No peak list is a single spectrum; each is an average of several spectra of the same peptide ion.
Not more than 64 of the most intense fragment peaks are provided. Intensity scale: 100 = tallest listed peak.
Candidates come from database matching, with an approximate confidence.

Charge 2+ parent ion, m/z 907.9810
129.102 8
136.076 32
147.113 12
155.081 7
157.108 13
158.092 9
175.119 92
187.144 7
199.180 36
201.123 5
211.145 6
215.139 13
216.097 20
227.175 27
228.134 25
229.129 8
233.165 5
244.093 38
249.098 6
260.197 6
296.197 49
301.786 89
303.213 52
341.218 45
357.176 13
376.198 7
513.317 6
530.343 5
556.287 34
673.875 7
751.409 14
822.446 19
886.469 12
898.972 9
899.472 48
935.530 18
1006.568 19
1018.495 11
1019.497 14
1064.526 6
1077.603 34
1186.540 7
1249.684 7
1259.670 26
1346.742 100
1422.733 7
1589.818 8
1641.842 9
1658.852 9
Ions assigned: 175.119 y1, 899.472 p-NH3++, 341.218 int LVQ, 556.287 y4, 136.076 imm(Y), 1259.670 b11, 157.108 y1-H2O, 898.972 p-H2O++, 158.092 y1-NH3, 1658.852 y14, 229.129 y2-NH3, 376.198 y3-NH3, 1422.733 b12, 1186.540 y10, 513.317 b4-NH3, 530.343 b4
Proposed peptide: RLFLVQTSQGEYFAR, probability 0.90
PTMs: none; Elemental formula: C83H127N23O23; Matched intensity: 34%; Bond coverage: 6 of 14

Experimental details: Organism: Escherichia coli. Peptide fragmentation: HCD.